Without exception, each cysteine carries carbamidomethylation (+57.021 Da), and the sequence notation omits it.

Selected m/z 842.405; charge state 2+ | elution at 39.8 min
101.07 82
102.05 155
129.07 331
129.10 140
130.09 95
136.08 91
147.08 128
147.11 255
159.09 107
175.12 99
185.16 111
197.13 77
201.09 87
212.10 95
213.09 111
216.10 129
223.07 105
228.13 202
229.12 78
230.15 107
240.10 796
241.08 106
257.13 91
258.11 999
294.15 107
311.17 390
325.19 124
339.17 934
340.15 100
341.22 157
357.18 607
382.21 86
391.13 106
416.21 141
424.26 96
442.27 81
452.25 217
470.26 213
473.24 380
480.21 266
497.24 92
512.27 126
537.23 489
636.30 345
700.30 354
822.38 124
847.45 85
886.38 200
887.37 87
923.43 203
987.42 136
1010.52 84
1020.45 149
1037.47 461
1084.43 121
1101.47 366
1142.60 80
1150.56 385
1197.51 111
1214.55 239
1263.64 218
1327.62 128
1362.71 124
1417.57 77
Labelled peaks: 101.07 = imm. Q; 102.05 = a(1); 129.10 = y(1)-18; 130.09 = y(1)-17; 136.08 = imm. Y; 147.11 = y(1); 159.09 = imm. W; 216.10 = int NT; 228.13 = int QV; 230.15 = y(2)-64; 240.10 = b(2)-18; 241.08 = b(2)-17; 258.11 = b(2); 294.15 = y(2); 339.17 = b(3)-18; 340.15 = b(3)-17; 341.22 = int QVI; 357.18 = b(3); 391.13 = int GGEM[Oxidation]; 416.21 = y(4)-64; 442.27 = a(4); 452.25 = b(4)-18; 470.26 = b(4); 473.24 = y(5)-64; 480.21 = y(4); 537.23 = y(5); 636.30 = y(6)-64; 700.30 = y(6); 822.38 = y(7)-64; 886.38 = y(7); 923.43 = y(8)-64; 987.42 = y(8); 1037.47 = y(9)-64; 1084.43 = y(9)-17; 1101.47 = y(9); 1150.56 = y(10)-64; 1197.51 = y(10)-17; 1214.55 = y(10); 1263.64 = y(11)-64; 1327.62 = y(11); 1362.71 = y(12)-64
Sequence: EQVIINTWYGGEM[Oxidation]K [99%]
Chemical formula: C75H114N18O24S
Matched intensity: 79%
Bonds covered: 11 of 13
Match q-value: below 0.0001
From protein: Phosphoenolpyruvate carboxykinase (ATP) (pckA, A0A2D3L7E1)
Position in protein: 195-208
Stretches of unproven order: E1-Q2, G11-E12

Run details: Biological source: Prevotella intermedia ATCC 25611 = DSM 20706. Recorded for this sample: strain: ATCC 25611; medium: brain-heart infusion and tryptic soy broth with hemin, vitamin K and cysteine; time: 24 h growth. Cleavage enzyme: trypsin. Data were collected on Orbitrap Fusion Lumos.